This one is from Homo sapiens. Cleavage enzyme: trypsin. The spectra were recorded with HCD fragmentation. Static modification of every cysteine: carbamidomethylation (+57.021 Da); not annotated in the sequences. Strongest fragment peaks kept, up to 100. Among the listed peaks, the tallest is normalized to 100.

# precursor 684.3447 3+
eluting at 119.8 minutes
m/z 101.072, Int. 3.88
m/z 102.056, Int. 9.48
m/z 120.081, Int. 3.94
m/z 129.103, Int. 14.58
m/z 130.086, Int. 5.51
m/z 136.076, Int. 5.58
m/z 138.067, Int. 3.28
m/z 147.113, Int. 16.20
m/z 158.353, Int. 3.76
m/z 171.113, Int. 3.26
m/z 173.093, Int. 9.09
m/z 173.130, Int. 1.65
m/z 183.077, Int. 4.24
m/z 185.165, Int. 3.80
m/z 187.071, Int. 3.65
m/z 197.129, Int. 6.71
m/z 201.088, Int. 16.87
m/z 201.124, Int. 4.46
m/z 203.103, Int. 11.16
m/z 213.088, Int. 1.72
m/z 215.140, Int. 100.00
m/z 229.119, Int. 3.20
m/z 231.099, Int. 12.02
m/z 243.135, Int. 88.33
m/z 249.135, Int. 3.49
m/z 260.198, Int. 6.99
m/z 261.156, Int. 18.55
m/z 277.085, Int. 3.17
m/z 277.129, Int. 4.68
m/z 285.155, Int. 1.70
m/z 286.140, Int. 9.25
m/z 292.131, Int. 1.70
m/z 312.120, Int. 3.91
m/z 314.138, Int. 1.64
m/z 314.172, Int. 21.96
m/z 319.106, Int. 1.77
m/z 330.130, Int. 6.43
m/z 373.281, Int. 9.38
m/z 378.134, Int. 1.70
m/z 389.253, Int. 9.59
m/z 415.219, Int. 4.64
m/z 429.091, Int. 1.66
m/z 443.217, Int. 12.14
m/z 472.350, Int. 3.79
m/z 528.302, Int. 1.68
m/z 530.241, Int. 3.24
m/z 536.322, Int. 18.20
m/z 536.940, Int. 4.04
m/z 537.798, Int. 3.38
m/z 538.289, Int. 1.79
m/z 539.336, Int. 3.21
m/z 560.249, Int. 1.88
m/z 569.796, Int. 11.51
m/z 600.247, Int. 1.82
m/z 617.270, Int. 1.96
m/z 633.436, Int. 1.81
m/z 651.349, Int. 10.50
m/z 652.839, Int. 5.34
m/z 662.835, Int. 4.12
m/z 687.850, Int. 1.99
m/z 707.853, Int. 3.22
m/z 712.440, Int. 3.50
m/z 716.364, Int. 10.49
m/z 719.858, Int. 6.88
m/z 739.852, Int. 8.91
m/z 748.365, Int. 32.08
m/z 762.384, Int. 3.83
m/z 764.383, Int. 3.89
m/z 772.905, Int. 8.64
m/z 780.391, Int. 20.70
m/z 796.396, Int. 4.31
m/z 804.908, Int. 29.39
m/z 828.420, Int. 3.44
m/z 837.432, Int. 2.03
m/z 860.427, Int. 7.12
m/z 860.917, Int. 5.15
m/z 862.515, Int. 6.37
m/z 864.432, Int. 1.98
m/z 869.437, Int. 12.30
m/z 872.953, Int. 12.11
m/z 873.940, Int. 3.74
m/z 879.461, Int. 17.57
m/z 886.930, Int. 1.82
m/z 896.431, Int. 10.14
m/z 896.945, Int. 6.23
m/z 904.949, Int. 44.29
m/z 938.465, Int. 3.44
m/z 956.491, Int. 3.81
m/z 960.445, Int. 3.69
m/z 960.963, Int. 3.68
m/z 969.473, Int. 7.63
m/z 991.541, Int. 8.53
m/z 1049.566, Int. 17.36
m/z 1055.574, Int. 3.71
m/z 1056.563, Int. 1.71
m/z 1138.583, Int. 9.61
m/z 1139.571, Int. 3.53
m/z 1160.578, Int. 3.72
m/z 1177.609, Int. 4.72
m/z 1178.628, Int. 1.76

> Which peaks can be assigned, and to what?
- 101.072: imm(Q)
- 102.056: imm(E)
- 120.081: imm(F)
- 129.103: y1-H2O
- 130.086: y1-NH3
- 147.113: y1
- 171.113: int(LG)
- 173.093: int(EA-CO)
- 183.077: int(EA-H2O)
- 201.088: int(EA)
- 201.124: int(VE-CO)
- 215.140: a2
- 229.119: int(VE)
- 243.135: b2
- 261.156: y2
- 285.155: int(LGN)
- 312.120: int(EAE-H2O)
- 314.172: b3
- 319.106: int(GNM(+15.99))
- 330.130: int(EAE)
- 389.253: y3
- 415.219: a4
- 443.217: b4
- 536.322: y4
- 538.289: b5-H2O
- 651.349: y5
- 662.835: y11^2+
- 716.364: y13-CH4SO^2+
- 719.858: y12^2+
- 739.852: y13-NH3^2+
- 748.365: y13^2+
- 762.384: y6-H2O
- 772.905: y14-CH4SO^2+
- 780.391: y6
- 796.396: y14-NH3^2+
- 804.908: y14^2+
- 837.432: y15-CH4SO^2+
- 860.427: y15-H2O^2+
- 860.917: y15-NH3^2+
- 869.437: y15^2+
- 872.953: y16-CH4SO^2+
- 879.461: y7
- 886.930: b16-H2O^2+
- 896.431: y16-NH3^2+
- 904.949: y16^2+
- 938.465: b9-CH4SO
- 960.963: y17-NH3^2+
- 969.473: y17^2+
- 1049.566: y9

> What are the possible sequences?
LEAELGNM(+15.99)QGLVEDFKNK (confidence 0.99)

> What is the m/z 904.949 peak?
Assignment for m/z 904.949: y16^2+, i.e. the last 16 residues (AELGNMQGLVEDFKNK), charge 2+.

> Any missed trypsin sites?
No cut occurred after K16, so the count is 1.

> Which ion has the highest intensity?
The ion observed at m/z 215.140 is a2. It represents the first 2 residues (LE), charge 1+, minus CO.